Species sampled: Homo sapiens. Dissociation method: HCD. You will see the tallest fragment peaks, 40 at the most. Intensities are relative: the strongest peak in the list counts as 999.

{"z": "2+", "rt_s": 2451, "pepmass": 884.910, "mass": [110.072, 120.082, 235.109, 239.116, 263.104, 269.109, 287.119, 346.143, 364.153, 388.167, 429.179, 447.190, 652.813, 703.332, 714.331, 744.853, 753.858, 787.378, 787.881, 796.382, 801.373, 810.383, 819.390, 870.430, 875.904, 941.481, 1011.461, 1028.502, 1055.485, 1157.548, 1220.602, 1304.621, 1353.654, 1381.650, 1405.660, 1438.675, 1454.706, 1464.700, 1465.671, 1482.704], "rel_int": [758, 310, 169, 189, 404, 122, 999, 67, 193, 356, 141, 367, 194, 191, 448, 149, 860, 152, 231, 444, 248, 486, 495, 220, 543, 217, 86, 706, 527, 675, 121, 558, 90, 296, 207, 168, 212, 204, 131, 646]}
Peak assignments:
  287.12 y2
  388.17 y3
  714.33 y6
  870.43 y7
  941.48 y8
  1028.50 y9
  1157.55 y10
  1304.62 y11
  652.81 y11^2
  1405.66 y12
  703.33 y12^2
  753.86 y13^2
  263.10 b2
  364.15 b3
  1055.49 b9
  1381.65 b12
  1482.70 b13
  810.38 b14^2
  269.11 y2-18
  744.85 y13-18^2
  346.14 b3-18
  447.19 b4-18
  1464.70 b13-18
  1465.67 b13-17
  801.37 b14-18^2
  235.11 a2
  1353.65 a12
  1454.71 a13
  875.90 p-18^2
  239.12 internal-TH
  110.07 Imm-H
  120.08 Imm-F
Best match: FDTTFESARPTQTHM, confident
Matched intensity: 86%; Bonds covered: 11 of 14; Source protein: NAD-dependent protein deacylase sirtuin-6 (SIRT6, Q8N6T7); Location: 82-96; Organism: Homo sapiens; Precursor neutral mass: 1767.805 Da